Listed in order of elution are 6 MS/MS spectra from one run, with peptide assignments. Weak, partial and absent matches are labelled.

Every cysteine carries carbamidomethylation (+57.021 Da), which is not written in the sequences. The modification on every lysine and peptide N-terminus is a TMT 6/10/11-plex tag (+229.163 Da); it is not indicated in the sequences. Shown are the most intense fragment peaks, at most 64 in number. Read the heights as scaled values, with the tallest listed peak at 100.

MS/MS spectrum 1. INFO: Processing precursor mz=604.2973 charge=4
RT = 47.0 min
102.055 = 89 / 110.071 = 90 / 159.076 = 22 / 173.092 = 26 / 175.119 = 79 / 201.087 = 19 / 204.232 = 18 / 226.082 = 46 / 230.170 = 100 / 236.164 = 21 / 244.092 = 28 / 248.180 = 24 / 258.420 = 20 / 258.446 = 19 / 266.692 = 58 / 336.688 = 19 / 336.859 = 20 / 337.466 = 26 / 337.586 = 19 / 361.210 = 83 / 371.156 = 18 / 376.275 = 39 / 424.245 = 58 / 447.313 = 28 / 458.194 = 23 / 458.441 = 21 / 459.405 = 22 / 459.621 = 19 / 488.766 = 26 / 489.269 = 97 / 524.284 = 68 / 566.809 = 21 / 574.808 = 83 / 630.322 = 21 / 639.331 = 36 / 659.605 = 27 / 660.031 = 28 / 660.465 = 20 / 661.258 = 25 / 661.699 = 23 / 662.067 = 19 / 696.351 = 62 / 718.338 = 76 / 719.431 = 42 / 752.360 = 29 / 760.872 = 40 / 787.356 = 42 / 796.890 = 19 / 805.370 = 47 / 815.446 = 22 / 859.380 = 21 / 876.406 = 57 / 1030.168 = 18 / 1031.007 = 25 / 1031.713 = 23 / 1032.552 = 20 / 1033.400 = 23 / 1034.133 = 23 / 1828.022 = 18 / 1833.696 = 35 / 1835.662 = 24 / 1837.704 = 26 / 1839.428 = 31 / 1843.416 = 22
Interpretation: M[+15.9949]QNDSAENETAEGEEKR isolated at M+2
Assignment confidence: moderate
Runners-up: M[+15.9949]QN[+0.9840]DSAENETAEGEEKR isolated at M+1, very low
Protein's organism: Mus musculus
Interpreted peaks under the best match:
ion	m/z
y1	175.119
y2^2	266.692
y5^2	424.245
y6^2	488.766
y7^2	524.284
y8^2	574.808
y9^2	639.331
y10^2	696.351
y11^2	760.872
y9-18^2	630.322
y11-17^2	752.360
E immonium	102.055
whole tag	230.170
y6^2 iso1	489.269

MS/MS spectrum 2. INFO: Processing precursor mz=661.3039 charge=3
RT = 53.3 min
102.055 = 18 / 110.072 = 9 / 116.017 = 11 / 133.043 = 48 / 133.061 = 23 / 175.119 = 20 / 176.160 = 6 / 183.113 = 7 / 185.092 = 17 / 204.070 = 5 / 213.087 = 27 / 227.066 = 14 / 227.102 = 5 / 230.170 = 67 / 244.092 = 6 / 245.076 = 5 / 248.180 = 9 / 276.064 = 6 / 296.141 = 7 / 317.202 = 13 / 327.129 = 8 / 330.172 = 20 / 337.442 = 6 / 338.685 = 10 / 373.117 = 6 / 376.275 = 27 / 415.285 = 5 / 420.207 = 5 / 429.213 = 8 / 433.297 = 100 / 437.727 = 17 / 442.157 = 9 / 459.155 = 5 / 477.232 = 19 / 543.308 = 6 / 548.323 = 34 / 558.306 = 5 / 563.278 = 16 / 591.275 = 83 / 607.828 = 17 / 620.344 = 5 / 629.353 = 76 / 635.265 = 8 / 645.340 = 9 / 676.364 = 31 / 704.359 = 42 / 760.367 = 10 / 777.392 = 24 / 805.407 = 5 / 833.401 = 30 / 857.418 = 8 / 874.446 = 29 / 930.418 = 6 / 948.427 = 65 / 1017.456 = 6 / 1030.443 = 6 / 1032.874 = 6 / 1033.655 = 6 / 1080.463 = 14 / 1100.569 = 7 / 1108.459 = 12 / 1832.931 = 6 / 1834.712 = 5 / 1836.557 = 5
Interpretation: SCNIEDCPDNN[+0.9840]GK
Assignment confidence: very high
Modifications: deamidation on N11 | Calculated mass: 1980.8923 Da | Explained intensity: 73% | Protein's organism: Mus musculus
Interpreted peaks:
ion	m/z
y1	376.275
y2	433.297
y3	548.323
y5	777.392
y6	874.446
y6^2	437.727
b1	317.202
b2	477.232
b3	591.275
b4	704.359
b5	833.401
b6	948.427
b7	1108.459
y2-18	415.285
y4-17	645.340
y5-17	760.367
y6-17	857.418
y6-17^2	429.213
y7-17	1017.456
b6-18	930.418
a3	563.278
a4	676.364
a5	805.407
a7	1080.463
int(PD-28)	185.092
int(PD)	213.087
int(ED-18)	227.066
int(ED)	245.076
int(DC)	276.064
int(PDN)	327.129
int(DCP)	373.117
int(PDNN[+0.9840])	442.157
E immonium	102.055
C(cam) immonium	133.043
whole tag	230.170

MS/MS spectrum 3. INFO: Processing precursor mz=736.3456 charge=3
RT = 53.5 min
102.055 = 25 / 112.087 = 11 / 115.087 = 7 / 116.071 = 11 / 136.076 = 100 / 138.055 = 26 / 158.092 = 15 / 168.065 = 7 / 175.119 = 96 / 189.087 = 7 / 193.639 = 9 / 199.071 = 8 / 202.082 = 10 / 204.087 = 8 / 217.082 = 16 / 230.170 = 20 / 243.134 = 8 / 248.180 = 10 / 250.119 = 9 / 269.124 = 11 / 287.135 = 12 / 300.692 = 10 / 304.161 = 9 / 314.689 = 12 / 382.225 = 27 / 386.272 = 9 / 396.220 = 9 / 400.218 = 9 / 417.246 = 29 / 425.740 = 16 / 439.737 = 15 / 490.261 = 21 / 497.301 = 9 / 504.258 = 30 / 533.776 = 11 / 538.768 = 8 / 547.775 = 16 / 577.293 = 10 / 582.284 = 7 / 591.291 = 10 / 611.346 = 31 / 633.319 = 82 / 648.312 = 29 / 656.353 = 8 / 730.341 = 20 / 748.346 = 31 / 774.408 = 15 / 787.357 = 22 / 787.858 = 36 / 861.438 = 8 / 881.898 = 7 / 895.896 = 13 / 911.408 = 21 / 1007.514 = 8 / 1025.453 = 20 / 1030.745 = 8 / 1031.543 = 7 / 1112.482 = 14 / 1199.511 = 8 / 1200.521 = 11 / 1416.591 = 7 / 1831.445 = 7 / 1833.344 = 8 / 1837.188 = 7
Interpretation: RQNYSESSNYDSELER isolated at M+1
Assignment confidence: very high
Modifications: only the fixed ones | Calculated mass: 2205.0137 Da | Explained intensity: 77% | Protein's organism: Mus musculus
Interpreted peaks:
ion	m/z
y1	175.119
y2	304.161
y3	417.246
y5	633.319
y6	748.346
y7	911.408
y8	1025.453
y9	1112.482
y10	1199.511
b1	386.272
b1^2	193.639
b3^2	314.689
b4^2	396.220
b5^2	439.737
b6	1007.514
b6^2	504.258
b7^2	547.775
b8^2	591.291
b9^2	648.312
b11^2	787.357
y1-17	158.092
y2-17	287.135
y3-17	400.218
b2-17	497.301
b3-17	611.346
b4-17	774.408
b5-17	861.438
b7-18^2	538.768
b8-18^2	582.284
parent-17^3	730.341
int(SE-28)	189.087
int(SE-18)	199.071
int(SN)	202.082
int(SE)	217.082
int(EL)	243.134
E immonium	102.055
R-17 immonium	112.087
Y immonium	136.076
whole tag	230.170
b11^2 iso1	787.858
y10 iso1	1200.521

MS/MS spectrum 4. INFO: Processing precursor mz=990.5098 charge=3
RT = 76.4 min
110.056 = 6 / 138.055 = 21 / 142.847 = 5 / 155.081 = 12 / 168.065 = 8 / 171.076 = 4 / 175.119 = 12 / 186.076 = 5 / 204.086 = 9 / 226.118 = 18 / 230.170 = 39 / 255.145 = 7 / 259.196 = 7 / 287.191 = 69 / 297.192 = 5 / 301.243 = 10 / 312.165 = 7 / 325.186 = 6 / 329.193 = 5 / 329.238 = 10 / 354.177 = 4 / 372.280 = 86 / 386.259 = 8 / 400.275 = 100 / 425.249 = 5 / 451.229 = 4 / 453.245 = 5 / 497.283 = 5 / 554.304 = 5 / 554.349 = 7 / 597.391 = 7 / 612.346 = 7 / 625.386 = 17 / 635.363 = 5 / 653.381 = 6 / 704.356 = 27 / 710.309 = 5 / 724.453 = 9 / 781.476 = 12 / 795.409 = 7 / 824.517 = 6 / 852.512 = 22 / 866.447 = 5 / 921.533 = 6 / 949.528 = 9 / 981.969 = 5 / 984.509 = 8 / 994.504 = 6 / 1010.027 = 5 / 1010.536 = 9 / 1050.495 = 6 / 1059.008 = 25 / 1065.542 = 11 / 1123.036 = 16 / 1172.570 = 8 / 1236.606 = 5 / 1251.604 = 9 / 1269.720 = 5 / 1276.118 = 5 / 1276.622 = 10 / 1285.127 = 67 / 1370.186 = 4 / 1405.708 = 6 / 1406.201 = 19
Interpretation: GIPGAVGAPGPAGASGDRGEAGAAGPSGPAGPR isolated at M+1
Assignment confidence: very high
Modifications: only the fixed ones | Calculated mass: 2967.5114 Da | Explained intensity: 70% | Protein's organism: Mus musculus
Interpreted peaks:
ion	m/z
y1	175.119
y3	329.193
y5	497.283
y6	554.304
y9	795.409
y10	866.447
y12	994.504
y13	1065.542
y15	1251.604
y16^2	704.356
y23^2	981.969
y25^2	1059.008
y27^2	1123.036
y28^2	1172.570
b1	287.191
b2	400.275
b4	554.349
b5	625.386
b6	724.453
b7	781.476
b8	852.512
y2-17	255.145
y3-17	312.165
y25-17^2	1050.495
y31-18^2	1276.118
a1	259.196
a2	372.280
a5	597.391
a8	824.517
parent-17^3	984.509
int(PG)	155.081
int(PGA)	226.118
int(PGAV)	325.186
int(PGPAGA)	451.229
int(PGAVGA)	453.245
whole tag	230.170
y31-18^2 iso1	1276.622

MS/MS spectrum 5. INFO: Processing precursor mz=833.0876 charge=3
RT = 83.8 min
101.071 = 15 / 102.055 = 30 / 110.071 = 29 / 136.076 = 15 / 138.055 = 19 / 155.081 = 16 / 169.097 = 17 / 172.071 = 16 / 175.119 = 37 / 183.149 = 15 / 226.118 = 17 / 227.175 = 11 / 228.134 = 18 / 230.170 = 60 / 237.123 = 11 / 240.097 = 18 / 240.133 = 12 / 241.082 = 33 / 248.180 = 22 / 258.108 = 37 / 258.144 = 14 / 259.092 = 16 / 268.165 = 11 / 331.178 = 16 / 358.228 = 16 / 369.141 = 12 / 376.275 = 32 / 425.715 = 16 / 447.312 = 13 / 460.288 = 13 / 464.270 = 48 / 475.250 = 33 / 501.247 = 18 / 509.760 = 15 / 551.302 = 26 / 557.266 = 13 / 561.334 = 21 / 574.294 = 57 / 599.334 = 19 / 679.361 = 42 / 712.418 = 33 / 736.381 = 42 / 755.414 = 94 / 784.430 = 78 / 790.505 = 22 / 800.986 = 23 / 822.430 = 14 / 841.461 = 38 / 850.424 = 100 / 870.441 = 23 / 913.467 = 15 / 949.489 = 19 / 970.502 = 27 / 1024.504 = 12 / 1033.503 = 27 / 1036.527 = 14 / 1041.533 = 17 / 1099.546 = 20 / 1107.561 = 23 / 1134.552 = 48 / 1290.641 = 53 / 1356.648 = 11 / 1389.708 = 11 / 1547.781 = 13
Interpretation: QGPSLEEEQEVQEPLPGSTGR isolated at M+1
Assignment confidence: very high
Modifications: only the fixed ones | Calculated mass: 2495.2343 Da | Explained intensity: 30% | Protein's organism: Mus musculus
Interpreted peaks:
ion	m/z
y1	175.119
y6	574.294
y8	784.430
y9	913.467
y10	1041.533
b1	358.228
b4	599.334
b5	712.418
b6	841.461
b7	970.502
b8	1099.546
b10	1356.648
y6-17	557.266
y10-17	1024.504
int(LPG)	268.165
Q immonium	101.071
E immonium	102.055
whole tag	230.170

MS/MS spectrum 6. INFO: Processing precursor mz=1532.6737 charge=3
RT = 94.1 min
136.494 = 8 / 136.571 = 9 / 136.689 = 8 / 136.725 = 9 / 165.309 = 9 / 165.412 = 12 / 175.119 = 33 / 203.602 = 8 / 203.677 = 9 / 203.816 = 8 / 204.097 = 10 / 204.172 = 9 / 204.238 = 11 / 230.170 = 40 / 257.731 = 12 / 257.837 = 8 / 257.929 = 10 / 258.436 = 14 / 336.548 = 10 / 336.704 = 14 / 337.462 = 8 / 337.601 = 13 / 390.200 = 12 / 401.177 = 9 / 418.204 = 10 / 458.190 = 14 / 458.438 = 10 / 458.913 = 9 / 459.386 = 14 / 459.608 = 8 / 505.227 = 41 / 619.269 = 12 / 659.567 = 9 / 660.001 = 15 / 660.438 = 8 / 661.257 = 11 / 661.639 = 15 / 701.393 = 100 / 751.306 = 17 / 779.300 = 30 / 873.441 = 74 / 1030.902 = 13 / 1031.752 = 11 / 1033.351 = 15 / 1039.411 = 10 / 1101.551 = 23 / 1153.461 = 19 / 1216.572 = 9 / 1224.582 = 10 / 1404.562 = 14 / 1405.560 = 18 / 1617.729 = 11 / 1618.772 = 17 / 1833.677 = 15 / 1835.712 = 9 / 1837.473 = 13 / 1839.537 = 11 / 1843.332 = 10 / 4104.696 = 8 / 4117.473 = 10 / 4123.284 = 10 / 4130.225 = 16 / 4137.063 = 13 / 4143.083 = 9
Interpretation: CDNCPYNHNPDQADTDKN[+0.9840]GEGDACAVDIDGDGILNER isolated at M+2
Assignment confidence: low
Runners-up: CDNCPYNHNPDQADTDKNGEGDACAVDIDGDGILNER isolated at M+3, low
Protein's organism: Mus musculus
Interpreted peaks under the best match:
ion	m/z
y1	175.119
y3	418.204
y6	701.393
y8	873.441
y10	1101.551
y11	1216.572
y21^2	1224.582
b1	390.200
b2	505.227
b3	619.269
b4	779.300
b6	1039.411
b7	1153.461
b9	1404.562
b10^2	751.306
y3-17	401.177
whole tag	230.170
b9 iso1	1405.560

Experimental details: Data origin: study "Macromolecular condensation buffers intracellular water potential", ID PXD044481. The sample material stems from Mus musculus. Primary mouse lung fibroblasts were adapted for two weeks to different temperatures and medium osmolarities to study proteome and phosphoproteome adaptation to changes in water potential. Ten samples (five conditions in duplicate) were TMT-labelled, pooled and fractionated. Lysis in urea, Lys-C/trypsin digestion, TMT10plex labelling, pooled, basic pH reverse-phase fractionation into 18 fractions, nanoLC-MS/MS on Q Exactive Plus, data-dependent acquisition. Digest: trypsin. Precursors were fragmented using HCD.